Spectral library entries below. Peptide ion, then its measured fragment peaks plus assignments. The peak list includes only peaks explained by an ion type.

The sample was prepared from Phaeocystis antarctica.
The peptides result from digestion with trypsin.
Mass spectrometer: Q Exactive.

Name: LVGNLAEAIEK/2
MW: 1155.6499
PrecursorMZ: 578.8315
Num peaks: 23
84.045 5 imm(E-H2O)
84.081 6 imm(K-NH3)
86.097 100 imm(L/I)
102.055 5 imm(E)
129.102 11 y1-H2O
130.086 4 y1-NH3
147.112 8 y1
157.133 4 internal LA-CO
185.128 5 internal LA
185.165 68 a2
201.087 4 internal AE
213.159 16 b2
225.123 6 internal IE-H2O
243.134 3 internal IE
258.145 6 y2-H2O
272.124 3 internal AEA
276.154 5 y2
285.155 5 internal GNL
389.237 4 y3
460.276 6 y4
589.315 5 y5
660.354 7 y6
944.502 18 y9
How sure: 99%

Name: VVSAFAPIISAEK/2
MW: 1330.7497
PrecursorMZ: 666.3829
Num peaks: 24
102.055 13 imm(E)
120.081 69 imm(F)
129.102 27 y1-H2O
130.086 11 y1-NH3
147.112 16 y1
159.076 15 internal SA
171.149 100 a2
173.128 25 internal IS-CO
183.148 10 internal PI-CO
187.106 19 internal VS
199.143 46 b2
201.122 19 internal IS
211.143 13 internal PI
219.112 15 internal AF
268.166 12 b3-H2O
286.175 10 b3
306.146 17 internal SAF
377.179 9 internal SAFA
434.223 16 y4
547.307 13 y5
757.443 46 y7
828.475 11 y8
975.544 15 y9
1133.609 26 y11
How sure: 99%